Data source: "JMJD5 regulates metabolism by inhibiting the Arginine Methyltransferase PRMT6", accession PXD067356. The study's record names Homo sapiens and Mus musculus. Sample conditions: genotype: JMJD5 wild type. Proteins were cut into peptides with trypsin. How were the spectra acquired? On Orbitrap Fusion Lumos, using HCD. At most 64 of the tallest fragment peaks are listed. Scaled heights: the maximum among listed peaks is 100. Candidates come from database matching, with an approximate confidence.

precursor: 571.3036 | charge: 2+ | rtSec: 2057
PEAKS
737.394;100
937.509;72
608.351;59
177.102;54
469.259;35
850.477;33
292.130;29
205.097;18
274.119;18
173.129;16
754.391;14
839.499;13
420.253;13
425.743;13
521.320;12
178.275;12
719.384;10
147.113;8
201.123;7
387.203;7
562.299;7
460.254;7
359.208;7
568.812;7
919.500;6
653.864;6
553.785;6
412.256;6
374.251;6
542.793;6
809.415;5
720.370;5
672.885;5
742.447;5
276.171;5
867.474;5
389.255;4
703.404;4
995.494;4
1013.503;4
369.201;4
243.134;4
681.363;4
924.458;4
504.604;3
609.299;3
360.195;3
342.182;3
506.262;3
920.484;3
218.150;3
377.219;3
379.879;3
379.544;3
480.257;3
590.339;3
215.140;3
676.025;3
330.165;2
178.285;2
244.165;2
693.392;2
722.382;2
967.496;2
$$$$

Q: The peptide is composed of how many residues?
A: The peptide is 10 residues long.

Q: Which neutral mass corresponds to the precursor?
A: By the relation M = (m/z − 1.00728) × 2, M is 1140.593 Da.

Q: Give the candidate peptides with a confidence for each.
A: GFSLESFRAK
How sure: secure, 99%
Other contenders: none found

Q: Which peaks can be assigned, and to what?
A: {"147.113": "y1", "177.102": "a2", "201.123": "y2-17", "205.097": "b2", "215.140": "internal LE-28", "218.150": "y2", "243.134": "internal LE", "274.119": "b3-18", "292.130": "b3", "330.165": "internal SLE", "360.195": "y6-18^2", "369.201": "y6^2", "374.251": "y3", "387.203": "b4-18", "425.743": "y7^2", "460.254": "y8-18^2", "469.259": "y8^2", "521.320": "y4", "542.793": "y9^2", "562.299": "precursor-18^2", "590.339": "y5-18", "608.351": "y5", "719.384": "y6-18", "720.370": "y6-17", "737.394": "y6", "850.477": "y7", "919.500": "y8-18", "920.484": "y8-17", "924.458": "b8", "937.509": "y8", "967.496": "a9", "995.494": "b9"}